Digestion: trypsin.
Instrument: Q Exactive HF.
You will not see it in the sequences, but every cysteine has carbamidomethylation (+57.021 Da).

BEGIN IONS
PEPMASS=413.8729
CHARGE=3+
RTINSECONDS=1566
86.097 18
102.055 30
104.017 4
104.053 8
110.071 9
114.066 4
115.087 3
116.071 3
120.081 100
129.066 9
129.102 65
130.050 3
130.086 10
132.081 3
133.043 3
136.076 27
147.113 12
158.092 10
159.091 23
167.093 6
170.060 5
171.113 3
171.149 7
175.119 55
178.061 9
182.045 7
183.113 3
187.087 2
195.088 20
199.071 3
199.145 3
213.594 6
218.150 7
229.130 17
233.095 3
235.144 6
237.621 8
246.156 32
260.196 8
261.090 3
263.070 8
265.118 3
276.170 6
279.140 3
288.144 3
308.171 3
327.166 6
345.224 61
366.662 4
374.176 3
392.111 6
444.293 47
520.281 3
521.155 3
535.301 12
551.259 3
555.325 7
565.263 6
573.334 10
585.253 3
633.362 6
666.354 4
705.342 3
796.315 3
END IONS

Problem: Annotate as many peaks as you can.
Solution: 120.081 [immonium F], 345.224 [y3], 175.119 [y1], 444.293 [y4], 246.156 [y2], 102.055 [immonium E], 229.130 [y2-NH3], 158.092 [y1-NH3], 573.334 [y5], 263.070 [internal-DM[+15.9949]], 104.053 [immonium M], 555.325 [y5-H2O], 171.149 [internal-VV-CO], 392.111 [internal-DM[+15.9949]E], 276.170 [b2], 199.145 [internal-VV], 521.155 [internal-DM[+15.9949]EE], 171.113 [internal-VA], 796.315 [b6]

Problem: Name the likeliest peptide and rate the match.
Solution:
- FKDM[+15.9949]EEVVAR	confident, 98%

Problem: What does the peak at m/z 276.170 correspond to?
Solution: It is b2 at m/z 276.170: the first 2 residues (FK), charge 1+.

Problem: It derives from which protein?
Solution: Omega-crystallin (DPMN_143512, A0A9D4GGH5), residues 406 to 415.

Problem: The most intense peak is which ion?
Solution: The ion immonium F gives the peak at m/z 120.081; it corresponds to the immonium ion of phenylalanine.